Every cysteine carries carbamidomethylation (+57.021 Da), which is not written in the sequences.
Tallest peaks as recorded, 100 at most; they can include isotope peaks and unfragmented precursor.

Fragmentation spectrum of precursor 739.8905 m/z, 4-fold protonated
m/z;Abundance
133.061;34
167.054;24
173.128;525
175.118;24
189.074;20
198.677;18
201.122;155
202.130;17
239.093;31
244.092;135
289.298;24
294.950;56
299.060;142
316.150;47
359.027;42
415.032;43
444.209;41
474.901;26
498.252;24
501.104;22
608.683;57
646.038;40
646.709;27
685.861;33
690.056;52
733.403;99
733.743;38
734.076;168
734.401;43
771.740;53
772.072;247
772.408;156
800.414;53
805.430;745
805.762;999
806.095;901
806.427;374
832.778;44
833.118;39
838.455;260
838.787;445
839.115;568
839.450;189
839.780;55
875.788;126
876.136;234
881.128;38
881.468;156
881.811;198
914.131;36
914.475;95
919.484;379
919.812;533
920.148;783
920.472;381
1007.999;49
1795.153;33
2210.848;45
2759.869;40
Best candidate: SLDQVTDMMIANSRNLIITVRPANQR (strong, 90%)
Mods: none | Calculated mass: 2955.5382 Da | Error: -1.8 ppm | Matched intensity: 72% | Protein match: Partitioning defective 6 homolog beta (PARD6B, Q9BYG5) | Protein positions: 227-252 | Species: Homo sapiens
Peak assignments: a2 (173.128) | y1 (175.118) | b2 (201.122) | int DQ (244.092) | b3 (316.150) | b4 (444.209) | y17 3+ (646.038) | y19 3+ (733.403) | y19 3+ 13C (733.743) | y20 3+ (771.740) | y21 3+ (805.430) | y21 3+ 13C (805.762) | y21 3+ 13C2 (806.095) | y21 3+ 13C3 (806.427) | y22 3+ (838.455) | y22 3+ 13C (838.787) | y22 3+ 13C2 (839.115) | y22 3+ 13C3 (839.450) | y23 3+ (881.128) | y24 3+ (919.484) | y24 3+ 13C (919.812) | y24 3+ 13C2 (920.148)

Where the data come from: Organism: Homo sapiens. Protease for the digest: trypsin. Precursors were fragmented using HCD.